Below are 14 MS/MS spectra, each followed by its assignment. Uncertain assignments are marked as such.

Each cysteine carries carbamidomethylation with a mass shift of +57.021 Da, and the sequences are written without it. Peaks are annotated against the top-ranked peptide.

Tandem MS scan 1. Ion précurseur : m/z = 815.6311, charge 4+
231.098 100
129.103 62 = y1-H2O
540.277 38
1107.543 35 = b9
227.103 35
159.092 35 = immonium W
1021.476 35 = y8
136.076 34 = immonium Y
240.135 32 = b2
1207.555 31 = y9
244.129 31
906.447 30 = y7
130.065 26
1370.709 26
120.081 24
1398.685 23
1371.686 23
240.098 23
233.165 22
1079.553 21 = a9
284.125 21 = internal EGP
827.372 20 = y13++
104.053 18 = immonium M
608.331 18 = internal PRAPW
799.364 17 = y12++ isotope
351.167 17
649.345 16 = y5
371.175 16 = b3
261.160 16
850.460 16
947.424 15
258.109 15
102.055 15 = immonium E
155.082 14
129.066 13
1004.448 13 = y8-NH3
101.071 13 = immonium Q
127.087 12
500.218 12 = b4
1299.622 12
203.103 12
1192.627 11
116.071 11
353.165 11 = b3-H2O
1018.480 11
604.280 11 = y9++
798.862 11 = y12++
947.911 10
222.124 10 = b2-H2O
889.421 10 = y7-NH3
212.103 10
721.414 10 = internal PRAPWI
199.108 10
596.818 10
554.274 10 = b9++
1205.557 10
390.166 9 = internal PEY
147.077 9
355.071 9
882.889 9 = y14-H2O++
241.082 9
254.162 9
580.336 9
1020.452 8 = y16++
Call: (-17.03)-QKMEPRAPWIEQEGPEYWDQETRNMK - 0.90

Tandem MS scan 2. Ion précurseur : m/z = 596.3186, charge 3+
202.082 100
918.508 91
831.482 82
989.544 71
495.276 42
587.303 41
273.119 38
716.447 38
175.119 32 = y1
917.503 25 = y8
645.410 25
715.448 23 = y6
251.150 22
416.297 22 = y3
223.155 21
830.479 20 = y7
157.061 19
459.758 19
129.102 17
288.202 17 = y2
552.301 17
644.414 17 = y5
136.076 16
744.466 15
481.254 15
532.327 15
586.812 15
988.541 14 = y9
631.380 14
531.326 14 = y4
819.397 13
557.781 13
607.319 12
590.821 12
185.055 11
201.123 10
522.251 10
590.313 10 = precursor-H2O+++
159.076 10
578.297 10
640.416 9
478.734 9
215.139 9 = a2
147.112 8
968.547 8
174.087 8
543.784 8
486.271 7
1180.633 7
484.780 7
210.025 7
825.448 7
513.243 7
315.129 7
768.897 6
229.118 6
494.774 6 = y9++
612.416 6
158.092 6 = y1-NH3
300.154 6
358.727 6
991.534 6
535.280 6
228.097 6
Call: LQ(+0.98)ELISNASDALDKIR - 0.55; or LQELISN(+0.98)ASDALDKIR - 0.30; or LQELISNASDALDKIR with an M+1 precursor - 0.05
Probable second peptide in the scan: HLEINPDHSIIETLR (3+), giving b2 at 251.150 | b5 at 607.319 | y5 at 631.380 | b7 at 819.397 | y8 at 968.547 | y10 at 1180.633

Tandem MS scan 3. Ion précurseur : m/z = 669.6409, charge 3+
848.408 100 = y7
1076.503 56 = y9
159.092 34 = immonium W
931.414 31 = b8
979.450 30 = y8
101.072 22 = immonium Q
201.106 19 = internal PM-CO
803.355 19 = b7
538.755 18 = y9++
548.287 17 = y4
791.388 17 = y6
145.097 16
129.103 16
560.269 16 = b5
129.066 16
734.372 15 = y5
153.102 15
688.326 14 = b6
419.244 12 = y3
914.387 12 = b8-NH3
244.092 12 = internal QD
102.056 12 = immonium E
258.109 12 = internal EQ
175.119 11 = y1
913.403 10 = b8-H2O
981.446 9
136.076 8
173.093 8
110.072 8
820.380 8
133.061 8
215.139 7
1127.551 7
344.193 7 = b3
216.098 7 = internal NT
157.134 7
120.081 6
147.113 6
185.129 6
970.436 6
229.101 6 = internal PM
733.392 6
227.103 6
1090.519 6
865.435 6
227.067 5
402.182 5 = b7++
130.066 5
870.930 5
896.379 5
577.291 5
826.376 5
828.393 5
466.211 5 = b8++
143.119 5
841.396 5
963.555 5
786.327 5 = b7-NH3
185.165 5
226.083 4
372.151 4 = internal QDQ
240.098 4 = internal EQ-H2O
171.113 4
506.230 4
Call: KNTSEQDQPMGGWEMIR - 0.99

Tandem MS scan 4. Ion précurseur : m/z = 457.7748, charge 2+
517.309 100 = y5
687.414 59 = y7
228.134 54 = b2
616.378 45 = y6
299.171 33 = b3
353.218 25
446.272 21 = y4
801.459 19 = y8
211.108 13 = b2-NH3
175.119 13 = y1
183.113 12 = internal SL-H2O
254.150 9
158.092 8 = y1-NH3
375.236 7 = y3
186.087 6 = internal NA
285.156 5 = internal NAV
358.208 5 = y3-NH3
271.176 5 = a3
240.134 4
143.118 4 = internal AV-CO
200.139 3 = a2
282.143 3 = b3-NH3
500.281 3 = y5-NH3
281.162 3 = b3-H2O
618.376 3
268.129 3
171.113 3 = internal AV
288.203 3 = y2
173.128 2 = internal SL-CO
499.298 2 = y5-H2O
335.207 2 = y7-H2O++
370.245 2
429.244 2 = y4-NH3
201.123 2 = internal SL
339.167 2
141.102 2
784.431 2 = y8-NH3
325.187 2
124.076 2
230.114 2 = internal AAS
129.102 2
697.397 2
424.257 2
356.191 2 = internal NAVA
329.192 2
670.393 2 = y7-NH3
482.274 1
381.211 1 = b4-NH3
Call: INAVAASLR - 0.99

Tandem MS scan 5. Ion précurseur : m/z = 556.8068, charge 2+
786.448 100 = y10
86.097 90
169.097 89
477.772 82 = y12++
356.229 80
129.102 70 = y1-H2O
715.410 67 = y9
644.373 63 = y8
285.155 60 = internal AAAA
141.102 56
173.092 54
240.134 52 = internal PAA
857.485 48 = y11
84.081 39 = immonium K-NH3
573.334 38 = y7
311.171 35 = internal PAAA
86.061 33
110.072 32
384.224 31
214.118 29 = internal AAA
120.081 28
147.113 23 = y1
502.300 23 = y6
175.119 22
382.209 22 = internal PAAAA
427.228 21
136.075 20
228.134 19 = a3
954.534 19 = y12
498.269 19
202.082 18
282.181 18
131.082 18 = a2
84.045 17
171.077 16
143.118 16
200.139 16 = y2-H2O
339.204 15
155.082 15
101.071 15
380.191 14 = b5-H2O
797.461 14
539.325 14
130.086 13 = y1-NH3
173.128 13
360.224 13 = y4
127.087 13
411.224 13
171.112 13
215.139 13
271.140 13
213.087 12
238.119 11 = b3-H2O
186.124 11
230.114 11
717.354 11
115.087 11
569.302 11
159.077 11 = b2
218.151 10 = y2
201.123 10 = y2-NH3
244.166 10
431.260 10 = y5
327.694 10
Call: GTPAAAAAAAAAAK - 0.99

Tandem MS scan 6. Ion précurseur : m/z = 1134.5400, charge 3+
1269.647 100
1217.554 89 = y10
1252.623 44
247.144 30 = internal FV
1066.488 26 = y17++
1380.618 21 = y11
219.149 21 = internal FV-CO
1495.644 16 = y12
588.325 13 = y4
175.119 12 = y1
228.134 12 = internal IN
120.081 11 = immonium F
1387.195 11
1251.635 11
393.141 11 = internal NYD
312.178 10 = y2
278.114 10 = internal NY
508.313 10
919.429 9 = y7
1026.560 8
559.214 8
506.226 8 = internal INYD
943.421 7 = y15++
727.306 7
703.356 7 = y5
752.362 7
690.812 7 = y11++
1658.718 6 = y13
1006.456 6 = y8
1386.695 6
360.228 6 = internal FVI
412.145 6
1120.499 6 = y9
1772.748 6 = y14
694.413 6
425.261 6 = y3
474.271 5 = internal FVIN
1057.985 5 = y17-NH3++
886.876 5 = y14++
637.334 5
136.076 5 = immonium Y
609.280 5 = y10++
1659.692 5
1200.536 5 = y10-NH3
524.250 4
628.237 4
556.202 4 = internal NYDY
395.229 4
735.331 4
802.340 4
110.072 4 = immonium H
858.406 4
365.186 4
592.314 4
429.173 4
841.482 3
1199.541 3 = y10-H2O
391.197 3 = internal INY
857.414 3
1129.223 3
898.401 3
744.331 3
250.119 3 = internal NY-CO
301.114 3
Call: VASRGLDVEDVKFVINYDYPNSSEDYIHR with an M+1 precursor - 0.70; or VASR(+0.98)GLDVEDVKFVINYDYPNSSEDYIHR - 0.20

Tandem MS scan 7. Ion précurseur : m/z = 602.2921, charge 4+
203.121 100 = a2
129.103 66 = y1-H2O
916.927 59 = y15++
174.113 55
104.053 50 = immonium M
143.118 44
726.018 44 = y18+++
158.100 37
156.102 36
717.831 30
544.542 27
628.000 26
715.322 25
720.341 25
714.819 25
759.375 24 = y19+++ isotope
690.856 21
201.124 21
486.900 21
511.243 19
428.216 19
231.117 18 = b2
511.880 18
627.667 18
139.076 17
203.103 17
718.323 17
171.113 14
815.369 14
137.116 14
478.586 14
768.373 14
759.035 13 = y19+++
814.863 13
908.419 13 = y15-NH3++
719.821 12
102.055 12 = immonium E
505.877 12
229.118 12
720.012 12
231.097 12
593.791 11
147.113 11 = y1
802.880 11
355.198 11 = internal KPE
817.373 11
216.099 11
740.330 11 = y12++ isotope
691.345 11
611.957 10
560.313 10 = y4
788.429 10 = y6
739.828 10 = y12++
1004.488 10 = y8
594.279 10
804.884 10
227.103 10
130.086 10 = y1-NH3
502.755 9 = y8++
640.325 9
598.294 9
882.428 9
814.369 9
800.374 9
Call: MVNTKPEKTEEDSEEVREQK - 0.90

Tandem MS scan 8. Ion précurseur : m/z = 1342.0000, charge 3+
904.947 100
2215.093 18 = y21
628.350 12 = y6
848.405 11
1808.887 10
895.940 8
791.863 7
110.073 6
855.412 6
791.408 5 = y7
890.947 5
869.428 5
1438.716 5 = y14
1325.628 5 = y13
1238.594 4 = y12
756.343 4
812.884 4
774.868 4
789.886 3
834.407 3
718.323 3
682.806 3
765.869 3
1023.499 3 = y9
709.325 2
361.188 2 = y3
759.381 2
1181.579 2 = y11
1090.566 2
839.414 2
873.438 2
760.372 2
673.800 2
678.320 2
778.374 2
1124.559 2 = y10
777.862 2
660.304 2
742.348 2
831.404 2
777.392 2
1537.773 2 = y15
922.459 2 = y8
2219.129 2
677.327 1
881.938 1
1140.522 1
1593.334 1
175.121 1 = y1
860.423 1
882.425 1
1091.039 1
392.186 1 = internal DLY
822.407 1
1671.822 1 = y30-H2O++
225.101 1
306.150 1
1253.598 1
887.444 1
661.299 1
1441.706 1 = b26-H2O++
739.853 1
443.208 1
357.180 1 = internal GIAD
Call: TTFNSIMKCDVDIRKDLYANTVLSGGTTMYPGIADR - 0.90

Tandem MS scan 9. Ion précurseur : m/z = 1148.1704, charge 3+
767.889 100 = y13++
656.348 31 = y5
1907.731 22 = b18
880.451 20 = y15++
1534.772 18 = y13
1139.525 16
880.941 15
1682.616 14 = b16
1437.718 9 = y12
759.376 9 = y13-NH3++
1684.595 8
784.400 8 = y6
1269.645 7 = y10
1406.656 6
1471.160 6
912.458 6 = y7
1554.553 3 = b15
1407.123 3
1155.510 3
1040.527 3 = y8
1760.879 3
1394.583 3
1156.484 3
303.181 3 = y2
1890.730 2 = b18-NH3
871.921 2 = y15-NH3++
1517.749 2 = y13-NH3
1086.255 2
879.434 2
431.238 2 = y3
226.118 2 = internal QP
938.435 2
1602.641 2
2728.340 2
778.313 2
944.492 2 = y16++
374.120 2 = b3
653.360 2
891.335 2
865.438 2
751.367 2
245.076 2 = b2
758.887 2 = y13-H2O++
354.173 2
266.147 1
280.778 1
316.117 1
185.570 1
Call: DEEEGAGDENGHGEQQPQPPATQQQQPQQQR with an M+1 precursor - 0.90

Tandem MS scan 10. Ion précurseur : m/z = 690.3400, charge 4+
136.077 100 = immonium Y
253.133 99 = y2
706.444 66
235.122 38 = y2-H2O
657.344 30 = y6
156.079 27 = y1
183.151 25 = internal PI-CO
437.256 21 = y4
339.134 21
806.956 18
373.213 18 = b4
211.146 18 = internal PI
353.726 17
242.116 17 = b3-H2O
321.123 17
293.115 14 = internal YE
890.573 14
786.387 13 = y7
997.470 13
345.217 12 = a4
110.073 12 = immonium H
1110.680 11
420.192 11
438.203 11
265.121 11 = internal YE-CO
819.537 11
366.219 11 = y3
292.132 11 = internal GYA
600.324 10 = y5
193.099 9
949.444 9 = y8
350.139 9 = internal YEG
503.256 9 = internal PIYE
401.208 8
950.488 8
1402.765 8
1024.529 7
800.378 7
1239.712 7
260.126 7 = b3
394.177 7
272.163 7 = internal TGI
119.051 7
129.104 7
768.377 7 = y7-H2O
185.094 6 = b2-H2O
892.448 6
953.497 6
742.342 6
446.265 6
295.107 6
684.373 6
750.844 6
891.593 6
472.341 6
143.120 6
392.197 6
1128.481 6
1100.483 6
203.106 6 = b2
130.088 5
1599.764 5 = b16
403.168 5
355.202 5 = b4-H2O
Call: TTGIVM(+15.99)DSGDGVTHIVPIYEGYALPH - 0.99

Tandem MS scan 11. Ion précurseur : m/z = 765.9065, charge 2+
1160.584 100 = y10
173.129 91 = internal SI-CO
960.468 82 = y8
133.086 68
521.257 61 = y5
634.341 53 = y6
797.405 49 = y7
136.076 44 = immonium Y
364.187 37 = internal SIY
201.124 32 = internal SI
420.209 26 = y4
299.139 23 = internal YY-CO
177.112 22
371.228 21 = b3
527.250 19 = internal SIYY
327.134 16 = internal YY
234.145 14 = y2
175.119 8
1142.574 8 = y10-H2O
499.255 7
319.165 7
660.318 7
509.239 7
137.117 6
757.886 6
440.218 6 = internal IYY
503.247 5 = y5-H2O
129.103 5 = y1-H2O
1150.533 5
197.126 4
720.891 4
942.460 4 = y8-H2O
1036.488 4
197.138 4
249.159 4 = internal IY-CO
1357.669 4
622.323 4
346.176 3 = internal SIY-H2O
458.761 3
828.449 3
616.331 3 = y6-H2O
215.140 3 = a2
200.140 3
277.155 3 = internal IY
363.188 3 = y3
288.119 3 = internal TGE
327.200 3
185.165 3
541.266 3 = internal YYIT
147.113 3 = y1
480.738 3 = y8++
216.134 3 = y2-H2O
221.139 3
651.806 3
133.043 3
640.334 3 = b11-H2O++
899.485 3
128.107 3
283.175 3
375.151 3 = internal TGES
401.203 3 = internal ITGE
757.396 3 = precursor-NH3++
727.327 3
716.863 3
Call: IQ(+0.98)KSIYYITGESK - 0.99

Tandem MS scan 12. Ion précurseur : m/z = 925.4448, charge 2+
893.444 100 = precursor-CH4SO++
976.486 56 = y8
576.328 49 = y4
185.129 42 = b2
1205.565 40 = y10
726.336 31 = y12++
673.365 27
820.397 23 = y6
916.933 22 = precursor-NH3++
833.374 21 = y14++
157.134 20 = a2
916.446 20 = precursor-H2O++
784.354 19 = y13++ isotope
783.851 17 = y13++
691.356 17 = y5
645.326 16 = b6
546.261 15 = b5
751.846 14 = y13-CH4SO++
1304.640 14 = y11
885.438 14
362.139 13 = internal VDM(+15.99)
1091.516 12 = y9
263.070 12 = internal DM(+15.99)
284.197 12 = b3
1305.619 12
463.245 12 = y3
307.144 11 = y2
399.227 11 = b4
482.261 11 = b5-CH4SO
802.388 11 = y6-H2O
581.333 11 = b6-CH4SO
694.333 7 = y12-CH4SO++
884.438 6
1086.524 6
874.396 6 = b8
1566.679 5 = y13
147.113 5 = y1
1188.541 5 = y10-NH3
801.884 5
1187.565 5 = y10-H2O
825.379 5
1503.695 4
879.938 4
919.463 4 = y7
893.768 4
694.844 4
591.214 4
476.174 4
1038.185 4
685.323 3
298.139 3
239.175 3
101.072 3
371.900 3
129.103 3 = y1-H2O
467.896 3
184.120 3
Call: ALVDM(+15.99)VNDGVEDLRCK - 0.99

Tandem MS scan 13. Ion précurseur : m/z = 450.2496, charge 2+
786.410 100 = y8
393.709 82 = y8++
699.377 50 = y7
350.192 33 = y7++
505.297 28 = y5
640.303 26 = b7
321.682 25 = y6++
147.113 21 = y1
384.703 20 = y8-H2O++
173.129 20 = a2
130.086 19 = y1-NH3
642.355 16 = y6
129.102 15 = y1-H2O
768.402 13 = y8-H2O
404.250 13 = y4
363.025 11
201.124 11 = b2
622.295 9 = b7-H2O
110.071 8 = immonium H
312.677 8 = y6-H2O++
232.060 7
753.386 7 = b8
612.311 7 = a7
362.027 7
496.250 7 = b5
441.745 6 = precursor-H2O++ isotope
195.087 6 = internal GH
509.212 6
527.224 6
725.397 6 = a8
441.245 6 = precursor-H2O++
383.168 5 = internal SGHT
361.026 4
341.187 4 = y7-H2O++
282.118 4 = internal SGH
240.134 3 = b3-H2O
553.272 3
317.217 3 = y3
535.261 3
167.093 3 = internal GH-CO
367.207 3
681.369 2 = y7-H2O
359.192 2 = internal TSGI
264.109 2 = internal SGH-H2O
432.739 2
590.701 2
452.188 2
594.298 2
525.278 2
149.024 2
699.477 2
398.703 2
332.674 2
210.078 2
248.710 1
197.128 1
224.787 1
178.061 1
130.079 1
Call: ISGHTSGIK - 0.99

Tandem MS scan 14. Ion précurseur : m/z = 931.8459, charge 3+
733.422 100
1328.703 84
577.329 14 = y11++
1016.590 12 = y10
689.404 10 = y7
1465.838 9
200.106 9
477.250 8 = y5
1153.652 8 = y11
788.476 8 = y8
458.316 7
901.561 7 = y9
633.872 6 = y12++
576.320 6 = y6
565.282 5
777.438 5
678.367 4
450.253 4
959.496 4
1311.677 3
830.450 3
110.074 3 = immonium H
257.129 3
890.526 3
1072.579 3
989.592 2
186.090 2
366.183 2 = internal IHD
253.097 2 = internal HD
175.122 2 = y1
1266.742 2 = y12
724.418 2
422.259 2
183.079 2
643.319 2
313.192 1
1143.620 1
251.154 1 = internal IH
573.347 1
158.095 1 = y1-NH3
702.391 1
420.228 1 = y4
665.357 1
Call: (+42.01)-EKALRDAKMDKAKIHDIVLVGGSTR - 0.90

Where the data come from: The sample originates from Homo sapiens. Frag. method: HCD.